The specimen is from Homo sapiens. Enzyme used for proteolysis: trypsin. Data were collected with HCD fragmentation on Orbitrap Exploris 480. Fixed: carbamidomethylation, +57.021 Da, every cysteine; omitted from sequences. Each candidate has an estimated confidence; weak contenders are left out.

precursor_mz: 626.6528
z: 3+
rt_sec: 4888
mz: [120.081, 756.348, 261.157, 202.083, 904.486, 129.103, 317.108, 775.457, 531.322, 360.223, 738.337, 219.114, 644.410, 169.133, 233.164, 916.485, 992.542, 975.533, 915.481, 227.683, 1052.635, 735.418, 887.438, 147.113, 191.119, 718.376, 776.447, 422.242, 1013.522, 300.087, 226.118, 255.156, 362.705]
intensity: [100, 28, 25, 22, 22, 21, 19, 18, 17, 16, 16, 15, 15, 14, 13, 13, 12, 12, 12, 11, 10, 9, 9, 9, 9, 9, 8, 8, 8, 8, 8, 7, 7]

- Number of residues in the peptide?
  Length: 17 residues.

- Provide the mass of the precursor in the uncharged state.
  Evaluating 3 × (m/z − 1.00728) gives 1876.937 Da.

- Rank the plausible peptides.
  SNDPVATAFAEMLK[+43.0058]VNK (90%)

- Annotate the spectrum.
  imm. F: 120.081
y_1-H2O+: 129.103
y_1+: 147.113
internal AF-CO: 191.119
b_2+: 202.083
internal AF: 219.114
y_2+: 261.157
b_3-NH3+: 300.087
b_3+: 317.108
y_3+: 360.223
y_4+: 531.322
y_5+: 644.410
b_8-H2O+: 738.337
b_8+: 756.348
y_6+: 775.457
y_16-NH3++: 887.438
y_7+: 904.486
y_8+: 975.533

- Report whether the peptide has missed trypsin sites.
  Zero.

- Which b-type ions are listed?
  b2, b3 and b8.

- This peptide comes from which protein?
  Tropomodulin-3 (TMOD3, Q9NYL9), residues 239 to 255.